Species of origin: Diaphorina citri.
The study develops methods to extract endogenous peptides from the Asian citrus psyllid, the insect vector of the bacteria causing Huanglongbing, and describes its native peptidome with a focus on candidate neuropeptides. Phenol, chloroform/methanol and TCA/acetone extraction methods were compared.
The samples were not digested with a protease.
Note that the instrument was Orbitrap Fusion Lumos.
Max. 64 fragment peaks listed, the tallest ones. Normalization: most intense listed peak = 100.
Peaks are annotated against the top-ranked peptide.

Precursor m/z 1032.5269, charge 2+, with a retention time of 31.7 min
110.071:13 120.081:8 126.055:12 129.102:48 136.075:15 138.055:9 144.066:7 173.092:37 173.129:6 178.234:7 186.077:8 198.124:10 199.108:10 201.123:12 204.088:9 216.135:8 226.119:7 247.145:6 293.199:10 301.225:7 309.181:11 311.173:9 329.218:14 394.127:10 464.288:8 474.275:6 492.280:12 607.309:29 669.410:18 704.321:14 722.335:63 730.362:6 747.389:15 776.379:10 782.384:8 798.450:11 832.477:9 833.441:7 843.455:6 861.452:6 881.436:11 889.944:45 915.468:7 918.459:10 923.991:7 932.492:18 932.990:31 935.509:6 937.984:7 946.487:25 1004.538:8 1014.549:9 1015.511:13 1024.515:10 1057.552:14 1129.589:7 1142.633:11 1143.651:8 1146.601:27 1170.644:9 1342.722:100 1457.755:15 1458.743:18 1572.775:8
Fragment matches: 173.092 -> y2 +PG, 669.410 -> y6, 798.450 -> y7 +E, 935.509 -> y8 +H, 1146.601 -> y10 +NP, 1342.722 -> y12 +PV, 1457.755 -> y13 +D, 1572.775 -> y14 +D, 216.135 -> b2 +KS, 329.218 -> b3 +I, 492.280 -> b4 +Y, 607.309 -> b5 +D, 722.335 -> b6 +D, 918.459 -> b8 +PV, 776.379 -> b13^2, 889.944 -> b15^2 +IN, 946.487 -> b16^2 +I, 1014.549 -> y9-H2O, 198.124 -> b2-H2O, 199.108 -> b2-NH3, 474.275 -> b4-H2O, 704.321 -> b6-H2O, 881.436 -> b15-NH3^2, 937.984 -> b16-NH3^2, 301.225 -> a3, 464.288 -> a4, 173.129 -> internal SI-CO, 201.123 -> internal SI, 311.173 -> internal PVN, 394.127 -> internal YDD, 747.389 -> internal PHERIN, 110.071 -> immonium H, 136.075 -> immonium Y
Putative peptide: KSIYDDPVNPHERINIPG, high, 99%
Molecular formula: C91H142N26O29
Calculated monoisotopic mass: 2063.0436 Da
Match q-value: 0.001
Source protein: Uncharacterized protein LOC103524647 isoform X1 (LOC103524647, A0A1S3DUM4)
Position in protein: 86-103
Protein's organism: Diaphorina citri
Order not shown by the fragments: K1-S2, P7-V8, N9-P10, I14-N15, P17-G18